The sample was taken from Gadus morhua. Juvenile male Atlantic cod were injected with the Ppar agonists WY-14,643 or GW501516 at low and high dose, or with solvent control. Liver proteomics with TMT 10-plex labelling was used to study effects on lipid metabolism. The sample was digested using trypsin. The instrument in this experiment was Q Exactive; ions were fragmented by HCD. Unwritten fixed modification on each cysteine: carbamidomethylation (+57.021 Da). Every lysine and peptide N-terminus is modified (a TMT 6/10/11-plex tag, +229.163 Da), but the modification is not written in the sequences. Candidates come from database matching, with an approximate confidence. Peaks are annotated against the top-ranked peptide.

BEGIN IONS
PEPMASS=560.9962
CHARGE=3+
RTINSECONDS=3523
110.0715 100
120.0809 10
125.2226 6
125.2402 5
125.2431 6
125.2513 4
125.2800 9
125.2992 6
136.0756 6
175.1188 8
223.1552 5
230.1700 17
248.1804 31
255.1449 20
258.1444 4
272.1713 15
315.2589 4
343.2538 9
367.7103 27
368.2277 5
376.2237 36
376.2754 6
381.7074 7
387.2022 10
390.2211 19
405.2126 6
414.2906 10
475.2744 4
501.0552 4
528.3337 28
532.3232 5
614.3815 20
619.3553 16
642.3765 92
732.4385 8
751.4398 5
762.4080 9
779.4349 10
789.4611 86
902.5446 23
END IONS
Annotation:
175.1188 y(1)
272.1713 y(2)
532.3232 y(4)
619.3553 y(5)
732.4385 y(6)
789.4611 y(7)
902.5446 y(8)
343.2538 b(1)
414.2906 b(2)
528.3337 b(3)
642.3765 b(4)
779.4349 b(5)
390.2211 b(5)(2+)
475.2744 b(7)(2+)
255.1449 y(2)-NH3
368.2277 y(3)-NH3
762.4080 b(5)-NH3
381.7074 b(5)-NH3(2+)
315.2589 a(1)
614.3815 a(4)
751.4398 a(5)
258.1444 int(GIS)
405.2126 int(GISF)
110.0715 immonium H
120.0809 immonium F
230.1700 intact tag
Sequences that fit:
  LANNHIGISFIPR 0.99
Mods: only the fixed ones; Theoretical neutral mass: 1679.9674 Da; Error: -0.4 ppm; Protein: Filamin B (FLNB, A0A8C5BRU9); Measured neutral mass: 1679.967 Da